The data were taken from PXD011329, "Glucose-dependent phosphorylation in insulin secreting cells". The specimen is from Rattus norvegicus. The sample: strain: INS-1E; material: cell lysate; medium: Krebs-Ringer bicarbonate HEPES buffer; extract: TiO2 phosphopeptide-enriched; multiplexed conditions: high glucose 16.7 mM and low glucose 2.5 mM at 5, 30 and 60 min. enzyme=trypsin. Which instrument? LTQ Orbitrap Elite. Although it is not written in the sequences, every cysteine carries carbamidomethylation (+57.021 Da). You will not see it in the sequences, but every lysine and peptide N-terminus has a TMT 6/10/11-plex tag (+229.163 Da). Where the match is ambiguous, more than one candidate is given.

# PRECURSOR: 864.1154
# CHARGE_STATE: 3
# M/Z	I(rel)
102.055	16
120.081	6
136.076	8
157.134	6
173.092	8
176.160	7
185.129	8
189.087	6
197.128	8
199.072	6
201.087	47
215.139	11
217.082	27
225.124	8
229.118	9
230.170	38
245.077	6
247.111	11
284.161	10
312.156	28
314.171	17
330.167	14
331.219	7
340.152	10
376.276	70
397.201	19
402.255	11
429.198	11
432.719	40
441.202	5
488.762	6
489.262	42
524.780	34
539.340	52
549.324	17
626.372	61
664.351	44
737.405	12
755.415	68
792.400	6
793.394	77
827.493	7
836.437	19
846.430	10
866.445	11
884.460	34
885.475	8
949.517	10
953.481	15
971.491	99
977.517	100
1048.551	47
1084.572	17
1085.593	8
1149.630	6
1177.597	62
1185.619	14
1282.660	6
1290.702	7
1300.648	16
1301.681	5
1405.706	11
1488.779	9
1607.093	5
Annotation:
102.055  imm(E)
120.081  imm(F)
136.076  imm(Y)
157.134  int. AI-CO
173.092  int. EA-CO
185.129  int. AI
189.087  int. DT-CO
197.128  int. TL-H2O
199.072  int. DT-H2O
201.087  int. EA
215.139  int. TL
217.082  int. DT
229.118  int. LD
230.170  tag ion
245.077  int. DE
312.156  int. LDT-H2O
314.171  int. EAI
330.167  int. LDT
331.219  b1
376.276  y1
402.255  b2
429.198  int. DEAI
539.340  y2
549.324  b3
626.372  y3
664.351  b4
737.405  y4-H2O
755.415  y4
793.394  b5
866.445  y5-H2O
884.460  y5
949.517  a7
953.481  y6-H2O
971.491  y6
977.517  b7
1048.551  b8
1084.572  y7
1177.597  b9
1185.619  y8
1300.648  y9
1405.706  b11
Likeliest peptide: TAFDEAIAELDTLSEESYK, probability 99%
Mods: only the fixed ones
Chemical formula: C109[13C]8H182N22[15N]2O41
Precursor error: +5.4 ppm
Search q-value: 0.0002
Protein match: 14-3-3 protein zeta/delta (Ywhaz, P63102)
Protein positions: 194-212
Precursor neutral mass: 2589.324 Da
Order taken from the database: A6-I7